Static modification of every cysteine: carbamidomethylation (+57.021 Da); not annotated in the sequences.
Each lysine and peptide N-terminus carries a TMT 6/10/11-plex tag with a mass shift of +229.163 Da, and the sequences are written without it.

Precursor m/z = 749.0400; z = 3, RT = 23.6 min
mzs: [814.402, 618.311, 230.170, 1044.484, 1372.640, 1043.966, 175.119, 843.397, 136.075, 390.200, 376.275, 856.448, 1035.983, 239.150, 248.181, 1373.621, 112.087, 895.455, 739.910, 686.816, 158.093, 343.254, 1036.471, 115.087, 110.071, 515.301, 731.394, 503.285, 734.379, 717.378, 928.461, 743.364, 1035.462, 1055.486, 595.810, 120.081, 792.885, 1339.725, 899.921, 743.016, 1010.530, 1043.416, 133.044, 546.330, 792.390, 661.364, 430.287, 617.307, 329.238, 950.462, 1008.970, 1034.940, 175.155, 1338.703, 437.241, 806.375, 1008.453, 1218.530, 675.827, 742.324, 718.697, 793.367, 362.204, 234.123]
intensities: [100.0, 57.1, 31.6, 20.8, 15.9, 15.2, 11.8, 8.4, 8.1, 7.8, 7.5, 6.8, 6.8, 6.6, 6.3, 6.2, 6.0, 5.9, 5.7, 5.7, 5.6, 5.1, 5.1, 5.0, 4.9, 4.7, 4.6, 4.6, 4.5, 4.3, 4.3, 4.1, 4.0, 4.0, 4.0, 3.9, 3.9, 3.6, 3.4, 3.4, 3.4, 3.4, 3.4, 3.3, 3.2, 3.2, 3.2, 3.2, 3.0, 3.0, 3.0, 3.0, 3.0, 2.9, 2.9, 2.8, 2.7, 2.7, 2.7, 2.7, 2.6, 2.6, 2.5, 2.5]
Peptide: CIDVRPGYCFSTLTNGR, 99%
Theoretical neutral mass: 2244.0982 Da
Error: -0.0 ppm
Intensity explained: 67%
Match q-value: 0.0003
Identified fragments: y_14++ 814.402 | b_3 618.311 | cleaved tag 230.170 | y_12 1372.640 | y_1 175.119 | b_12++ 843.397 | Imm-Y 136.075 | b_1 390.200 | b_5-NH3 856.448 | b_16++ 1035.983 | Imm-R-NH3 112.087 | y_8 895.455 | y_12++ 686.816 | y_1-NH3 158.093 | b_2 503.285 | b_4 717.378 | y_16++ 928.461 | parent-NH3+++ 743.364 | y_9 1055.486 | b_8++ 595.810 | Imm-F 120.081 | b_11++ 792.885 | b_7-NH3 1010.530 | Imm-C(cam) 133.044 | y_6 661.364 | b_14++ 950.462 | b_5++ 437.241 | b_9++ 675.827 | a_1 362.204

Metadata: The biological material was derived from Gallus gallus. Sample conditions: strain: specific-pathogen-free chicken; material: bursa of Fabricius; fraction: 8. enzyme=trypsin. Instrument: Q Exactive Plus, HCD.